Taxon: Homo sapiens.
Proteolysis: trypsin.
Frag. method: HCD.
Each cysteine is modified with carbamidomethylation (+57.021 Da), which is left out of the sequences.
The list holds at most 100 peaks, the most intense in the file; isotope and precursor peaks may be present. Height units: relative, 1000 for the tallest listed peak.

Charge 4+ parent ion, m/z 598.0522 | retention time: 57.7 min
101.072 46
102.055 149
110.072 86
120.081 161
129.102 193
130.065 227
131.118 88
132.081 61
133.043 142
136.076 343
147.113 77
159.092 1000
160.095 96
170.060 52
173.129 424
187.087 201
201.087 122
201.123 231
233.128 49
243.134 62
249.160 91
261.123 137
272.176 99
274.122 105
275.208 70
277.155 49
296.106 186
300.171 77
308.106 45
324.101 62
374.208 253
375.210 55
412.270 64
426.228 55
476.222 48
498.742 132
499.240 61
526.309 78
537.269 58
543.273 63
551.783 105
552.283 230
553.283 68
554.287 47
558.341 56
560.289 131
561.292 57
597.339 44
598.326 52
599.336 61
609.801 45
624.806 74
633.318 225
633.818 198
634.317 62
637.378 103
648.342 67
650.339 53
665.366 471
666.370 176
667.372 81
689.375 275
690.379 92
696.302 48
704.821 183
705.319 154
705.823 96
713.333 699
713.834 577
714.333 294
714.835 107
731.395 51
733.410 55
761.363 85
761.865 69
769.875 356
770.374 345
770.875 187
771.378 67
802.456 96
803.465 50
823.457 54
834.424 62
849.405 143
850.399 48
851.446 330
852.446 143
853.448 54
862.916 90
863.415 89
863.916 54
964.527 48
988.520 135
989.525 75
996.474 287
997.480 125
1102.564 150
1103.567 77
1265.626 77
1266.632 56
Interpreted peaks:
  147.113 y1 +K
  275.208 y2 +K
  412.270 y3 +H
  526.309 y4 +N
  689.375 y5 +Y
  802.456 y6 +I
  988.520 y8 +GE
  1102.564 y9 +N
  551.783 y9 2+
  1265.626 y10 +Y
  633.318 y10 2+
  713.333 y11 2+ +C
  769.875 y12 2+ +L
  862.916 y13 2+ +W
  552.283 b4
  665.366 b5 +L
  851.446 b6 +W
  426.228 b6 2+
  964.527 b7 +L
  129.102 y1-H2O
  543.273 y9-NH3 2+
  624.806 y10-NH3 2+
  704.821 y11-NH3 2+
  761.363 y12-NH3 2+
  648.342 b5-NH3
  834.424 b6-NH3
  233.128 int YP-CO
  243.134 int EI
  249.160 int YL-CO
  261.123 int YP
  272.176 int LW-CO
  274.122 int LC
  277.155 int YL
  296.106 int CY-CO
  300.171 int LW
  324.101 int CY
  374.208 int PYL
  537.269 int YPYL
  560.289 int PYLW
  102.055 imm E
  110.072 imm H
  133.043 imm C(cam)
  136.076 imm Y
  159.092 imm W
  160.095 imm W iso1
  375.210 int PYL iso1
  553.283 b4 iso1
  554.287 b4 iso2
  561.292 int PYLW iso1
  633.818 y10 2+ iso1
  634.317 y10 2+ iso2
  666.370 b5 iso1
  667.372 b5 iso2
  690.379 y5 iso1
  705.319 y11-NH3 2+ iso1
  705.823 y11-NH3 2+ iso2
  713.834 y11 2+ iso1
  714.333 y11 2+ iso2
  714.835 y11 2+ iso3
  761.865 y12-NH3 2+ iso1
  770.374 y12 2+ iso1
  770.875 y12 2+ iso2
  771.378 y12 2+ iso3
  803.465 y6 iso1
  852.446 b6 iso1
  853.448 b6 iso2
  863.415 y13 2+ iso1
  863.916 y13 2+ iso2
  989.525 y8 iso1
  1103.567 y9 iso1
  1266.632 y10 iso1
Top candidate: KYPYLWLCYNGEIYNHKK
ID confidence: almost certain
Other candidates: n/a
Modified residues: only the fixed ones
Chemical formula: C114H161N27O28S
Precursor error: +3.0 ppm
Matched intensity: 78%
Organism: Homo sapiens
Order not fixed by the main ion series: K1-Y4, G11-E12